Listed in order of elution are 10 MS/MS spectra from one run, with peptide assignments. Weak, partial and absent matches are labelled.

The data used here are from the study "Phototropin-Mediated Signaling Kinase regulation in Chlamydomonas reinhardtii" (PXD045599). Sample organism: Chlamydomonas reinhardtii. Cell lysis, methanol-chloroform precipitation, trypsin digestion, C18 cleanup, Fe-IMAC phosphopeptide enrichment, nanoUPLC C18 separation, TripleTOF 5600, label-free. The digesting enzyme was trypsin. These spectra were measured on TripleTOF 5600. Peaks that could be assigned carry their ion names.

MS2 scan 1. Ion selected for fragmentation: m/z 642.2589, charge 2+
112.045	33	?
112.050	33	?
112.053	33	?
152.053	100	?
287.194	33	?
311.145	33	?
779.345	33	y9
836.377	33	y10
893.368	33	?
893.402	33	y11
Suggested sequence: EGGM[Oxidation]GGGGGGFGGDR
Confidence: tentative, 60%
Precursor neutral mass: 1282.503 Da

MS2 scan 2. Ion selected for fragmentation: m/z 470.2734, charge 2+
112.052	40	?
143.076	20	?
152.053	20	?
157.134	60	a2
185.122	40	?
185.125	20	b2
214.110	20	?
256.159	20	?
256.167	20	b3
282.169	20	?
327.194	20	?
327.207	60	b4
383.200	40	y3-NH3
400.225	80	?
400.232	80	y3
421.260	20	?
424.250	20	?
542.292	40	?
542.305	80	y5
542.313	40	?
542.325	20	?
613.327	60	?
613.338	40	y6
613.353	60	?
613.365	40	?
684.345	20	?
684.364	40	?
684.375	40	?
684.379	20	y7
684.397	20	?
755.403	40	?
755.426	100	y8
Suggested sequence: ALAAAAAPQR
Confidence: confident, 99%
Modified residues: none; Intensity explained: 41%; Precursor neutral mass: 938.532 Da

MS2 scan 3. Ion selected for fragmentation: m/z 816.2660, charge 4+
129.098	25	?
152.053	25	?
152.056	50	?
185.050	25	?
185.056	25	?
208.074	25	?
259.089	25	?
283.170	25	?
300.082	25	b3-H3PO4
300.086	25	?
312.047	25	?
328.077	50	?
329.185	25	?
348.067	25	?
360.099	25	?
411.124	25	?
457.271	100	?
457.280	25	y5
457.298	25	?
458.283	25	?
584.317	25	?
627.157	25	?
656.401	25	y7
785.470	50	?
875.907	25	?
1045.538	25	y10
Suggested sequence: DDS[Phospho]DDDEEDS[Phospho]DDDDDDEDMEEAKPAAAK
Confidence: tentative, 60%
Precursor neutral mass: 3261.035 Da

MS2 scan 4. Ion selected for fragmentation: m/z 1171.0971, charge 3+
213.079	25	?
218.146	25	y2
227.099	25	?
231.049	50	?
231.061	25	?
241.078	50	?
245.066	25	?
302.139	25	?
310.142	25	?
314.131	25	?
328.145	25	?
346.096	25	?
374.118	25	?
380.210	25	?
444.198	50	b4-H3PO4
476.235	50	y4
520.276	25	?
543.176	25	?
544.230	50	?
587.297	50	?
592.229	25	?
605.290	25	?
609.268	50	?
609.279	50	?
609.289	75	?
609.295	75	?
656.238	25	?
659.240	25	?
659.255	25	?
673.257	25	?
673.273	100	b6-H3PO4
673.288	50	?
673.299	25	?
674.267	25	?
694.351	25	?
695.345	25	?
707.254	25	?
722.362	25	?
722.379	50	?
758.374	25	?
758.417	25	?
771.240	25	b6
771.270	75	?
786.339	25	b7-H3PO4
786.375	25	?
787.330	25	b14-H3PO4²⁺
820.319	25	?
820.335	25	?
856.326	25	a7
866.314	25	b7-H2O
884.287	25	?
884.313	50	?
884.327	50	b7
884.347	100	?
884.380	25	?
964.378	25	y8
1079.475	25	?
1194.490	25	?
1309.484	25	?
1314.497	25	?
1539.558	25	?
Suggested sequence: RM[Oxidation]GT[Phospho]NDLPETTDDEEGDDDDDDDEDEEEAK
Confidence: tentative, 60%
Precursor neutral mass: 3510.269 Da

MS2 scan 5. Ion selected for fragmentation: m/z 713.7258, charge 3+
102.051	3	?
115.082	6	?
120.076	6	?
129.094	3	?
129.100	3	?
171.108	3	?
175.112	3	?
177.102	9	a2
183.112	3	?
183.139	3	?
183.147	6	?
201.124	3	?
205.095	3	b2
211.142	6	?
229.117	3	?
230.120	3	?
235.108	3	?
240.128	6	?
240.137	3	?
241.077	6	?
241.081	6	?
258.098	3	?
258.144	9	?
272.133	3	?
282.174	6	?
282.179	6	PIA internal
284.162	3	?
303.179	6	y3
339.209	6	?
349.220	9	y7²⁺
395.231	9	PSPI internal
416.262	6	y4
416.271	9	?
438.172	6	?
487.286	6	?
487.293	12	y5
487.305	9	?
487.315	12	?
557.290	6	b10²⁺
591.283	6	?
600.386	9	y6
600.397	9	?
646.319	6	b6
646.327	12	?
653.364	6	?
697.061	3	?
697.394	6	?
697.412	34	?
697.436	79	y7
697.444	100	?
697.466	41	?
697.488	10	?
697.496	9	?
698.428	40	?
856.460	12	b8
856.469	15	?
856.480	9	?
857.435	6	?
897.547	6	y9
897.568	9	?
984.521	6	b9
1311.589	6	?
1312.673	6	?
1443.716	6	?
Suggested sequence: GFEKPSPIQEESIPIALAGR
Confidence: confident, 99%
Modified residues: none; Intensity explained: 28%; Precursor neutral mass: 2138.156 Da

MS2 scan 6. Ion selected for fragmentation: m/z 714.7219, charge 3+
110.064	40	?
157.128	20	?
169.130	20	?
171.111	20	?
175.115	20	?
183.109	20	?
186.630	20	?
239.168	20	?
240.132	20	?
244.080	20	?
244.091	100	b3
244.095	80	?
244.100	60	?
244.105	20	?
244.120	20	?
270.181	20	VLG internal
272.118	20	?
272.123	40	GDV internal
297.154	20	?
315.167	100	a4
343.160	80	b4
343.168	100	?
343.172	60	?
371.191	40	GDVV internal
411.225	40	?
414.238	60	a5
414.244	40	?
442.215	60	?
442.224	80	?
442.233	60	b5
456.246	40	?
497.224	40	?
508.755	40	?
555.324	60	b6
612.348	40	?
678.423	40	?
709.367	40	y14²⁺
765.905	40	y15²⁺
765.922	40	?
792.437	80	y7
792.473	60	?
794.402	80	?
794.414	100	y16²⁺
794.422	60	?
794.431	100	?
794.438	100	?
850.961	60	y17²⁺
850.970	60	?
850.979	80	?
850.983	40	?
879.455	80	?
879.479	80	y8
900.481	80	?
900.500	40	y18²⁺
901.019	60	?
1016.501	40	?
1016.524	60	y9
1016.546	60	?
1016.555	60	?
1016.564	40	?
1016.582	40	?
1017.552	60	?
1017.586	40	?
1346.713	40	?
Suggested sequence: AGDVVLGLASSGVHSNGFSLVR
Confidence: fairly confident, 90%
Modified residues: none; Intensity explained: 32%; Precursor neutral mass: 2141.144 Da

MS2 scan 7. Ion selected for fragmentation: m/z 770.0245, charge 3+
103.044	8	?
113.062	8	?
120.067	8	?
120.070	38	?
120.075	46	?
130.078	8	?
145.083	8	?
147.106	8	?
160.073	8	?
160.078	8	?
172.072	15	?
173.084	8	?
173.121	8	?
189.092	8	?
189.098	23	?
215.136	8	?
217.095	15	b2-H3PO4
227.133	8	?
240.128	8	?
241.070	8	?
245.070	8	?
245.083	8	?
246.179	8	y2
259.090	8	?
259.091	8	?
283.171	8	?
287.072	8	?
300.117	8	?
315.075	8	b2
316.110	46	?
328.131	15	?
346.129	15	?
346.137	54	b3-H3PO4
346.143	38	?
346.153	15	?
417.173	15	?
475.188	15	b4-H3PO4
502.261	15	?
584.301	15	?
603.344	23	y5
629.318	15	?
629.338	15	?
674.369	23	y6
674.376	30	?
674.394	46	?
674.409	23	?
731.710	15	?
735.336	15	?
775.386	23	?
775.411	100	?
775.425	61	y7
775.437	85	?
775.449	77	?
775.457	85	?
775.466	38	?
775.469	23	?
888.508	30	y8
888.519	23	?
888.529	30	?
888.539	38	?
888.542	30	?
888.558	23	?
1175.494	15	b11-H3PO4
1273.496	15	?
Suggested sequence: S[Phospho]FEELDKDGDGFITAEDLVK
Confidence: fairly confident, 90%
Modified residues: phosphorylation on S1; Intensity explained: 17%; Precursor neutral mass: 2307.052 Da

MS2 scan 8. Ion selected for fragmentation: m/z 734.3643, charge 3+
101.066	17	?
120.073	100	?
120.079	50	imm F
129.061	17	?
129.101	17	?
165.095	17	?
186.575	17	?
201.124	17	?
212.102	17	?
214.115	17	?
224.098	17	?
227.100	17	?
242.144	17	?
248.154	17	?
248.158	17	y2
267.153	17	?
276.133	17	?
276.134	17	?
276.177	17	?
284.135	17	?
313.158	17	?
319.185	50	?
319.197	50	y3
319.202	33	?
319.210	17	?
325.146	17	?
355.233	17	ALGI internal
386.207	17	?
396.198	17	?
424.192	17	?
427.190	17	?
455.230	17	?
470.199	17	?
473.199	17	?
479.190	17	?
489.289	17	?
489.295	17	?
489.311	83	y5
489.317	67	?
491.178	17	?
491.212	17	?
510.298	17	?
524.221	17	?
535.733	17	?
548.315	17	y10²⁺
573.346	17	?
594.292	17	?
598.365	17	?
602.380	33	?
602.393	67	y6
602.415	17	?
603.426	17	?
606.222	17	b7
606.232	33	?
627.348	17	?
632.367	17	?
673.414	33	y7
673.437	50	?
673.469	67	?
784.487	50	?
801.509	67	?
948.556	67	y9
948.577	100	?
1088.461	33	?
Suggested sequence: AGGTGM[Oxidation]DPSQTSFFQALGIATK
Confidence: fairly confident, 90%
Modified residues: oxidation on M6; Intensity explained: 23%; Precursor neutral mass: 2200.071 Da

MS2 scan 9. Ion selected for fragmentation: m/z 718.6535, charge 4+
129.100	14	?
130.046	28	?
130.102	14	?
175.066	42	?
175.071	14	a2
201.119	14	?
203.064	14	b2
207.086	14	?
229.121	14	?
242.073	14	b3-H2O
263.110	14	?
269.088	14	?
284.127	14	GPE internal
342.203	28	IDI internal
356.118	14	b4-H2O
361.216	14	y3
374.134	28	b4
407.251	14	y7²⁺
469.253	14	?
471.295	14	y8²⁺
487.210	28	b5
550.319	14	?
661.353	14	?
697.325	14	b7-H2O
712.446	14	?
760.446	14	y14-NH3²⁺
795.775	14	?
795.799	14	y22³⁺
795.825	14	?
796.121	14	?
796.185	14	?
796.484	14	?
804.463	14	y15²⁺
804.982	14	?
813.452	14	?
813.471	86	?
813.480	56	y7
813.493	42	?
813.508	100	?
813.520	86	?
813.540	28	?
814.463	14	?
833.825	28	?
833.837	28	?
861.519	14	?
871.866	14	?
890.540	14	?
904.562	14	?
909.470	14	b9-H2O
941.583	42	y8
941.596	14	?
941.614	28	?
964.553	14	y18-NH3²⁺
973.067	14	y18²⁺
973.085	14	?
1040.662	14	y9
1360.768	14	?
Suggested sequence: DSGNIDILVHSLANGPEVVKPLLEVSR
Confidence: fairly confident, 90%
Modified residues: none; Intensity explained: 32%; Precursor neutral mass: 2870.585 Da

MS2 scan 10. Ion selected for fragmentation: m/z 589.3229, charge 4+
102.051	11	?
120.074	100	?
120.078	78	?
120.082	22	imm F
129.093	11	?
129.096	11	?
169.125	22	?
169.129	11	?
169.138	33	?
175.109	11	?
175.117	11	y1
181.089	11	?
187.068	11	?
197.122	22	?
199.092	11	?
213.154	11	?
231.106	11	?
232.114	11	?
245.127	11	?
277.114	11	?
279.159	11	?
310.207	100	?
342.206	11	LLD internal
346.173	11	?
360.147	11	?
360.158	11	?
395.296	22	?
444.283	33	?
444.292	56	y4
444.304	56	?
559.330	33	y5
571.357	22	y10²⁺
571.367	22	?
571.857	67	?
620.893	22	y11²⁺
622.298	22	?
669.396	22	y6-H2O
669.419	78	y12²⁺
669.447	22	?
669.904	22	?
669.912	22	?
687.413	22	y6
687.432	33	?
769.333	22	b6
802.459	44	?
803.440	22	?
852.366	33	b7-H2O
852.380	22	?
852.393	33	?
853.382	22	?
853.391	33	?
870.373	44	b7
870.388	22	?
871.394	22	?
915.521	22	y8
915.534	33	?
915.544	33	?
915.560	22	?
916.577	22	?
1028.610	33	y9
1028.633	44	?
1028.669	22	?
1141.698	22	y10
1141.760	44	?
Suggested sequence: M[Oxidation]PTFFETFPVLLLDKDGIVR
Confidence: confident, 99%
Modified residues: oxidation on M1; Intensity explained: 27%; Precursor neutral mass: 2353.262 Da